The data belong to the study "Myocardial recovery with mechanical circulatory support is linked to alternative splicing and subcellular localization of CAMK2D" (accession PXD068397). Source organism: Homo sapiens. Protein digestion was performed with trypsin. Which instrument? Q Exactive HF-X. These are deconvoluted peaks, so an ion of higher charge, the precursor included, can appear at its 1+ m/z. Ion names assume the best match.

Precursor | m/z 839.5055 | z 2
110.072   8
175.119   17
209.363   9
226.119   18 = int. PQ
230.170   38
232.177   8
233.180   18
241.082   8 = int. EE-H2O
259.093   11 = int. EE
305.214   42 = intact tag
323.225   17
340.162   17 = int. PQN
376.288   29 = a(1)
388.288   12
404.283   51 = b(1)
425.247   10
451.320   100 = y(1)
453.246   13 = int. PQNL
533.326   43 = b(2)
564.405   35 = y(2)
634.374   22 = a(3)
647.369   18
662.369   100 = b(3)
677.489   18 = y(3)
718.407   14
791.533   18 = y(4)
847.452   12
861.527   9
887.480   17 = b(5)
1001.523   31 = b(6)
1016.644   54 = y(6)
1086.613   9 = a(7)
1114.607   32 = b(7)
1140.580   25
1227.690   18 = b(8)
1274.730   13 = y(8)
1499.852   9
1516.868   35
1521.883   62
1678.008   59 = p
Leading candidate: (tmtpro)-VEEPQNLIK(tmtpro)
ID confidence: 99%
Mods: a TMTpro tag on the N-terminus and a TMTpro tag on K9; Formula: C63[13C]14H130N14[15N]4O22; Theoretical neutral mass: 1676.9958 Da; Share of listed intensity explained: 70%; Bonds covered: 7 of 8; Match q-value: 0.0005; Source protein: Albumin (ALB, P02768); Protein positions: 405-413; Neutral mass: 1676.996 Da; Stretches of unproven order: P4-Q5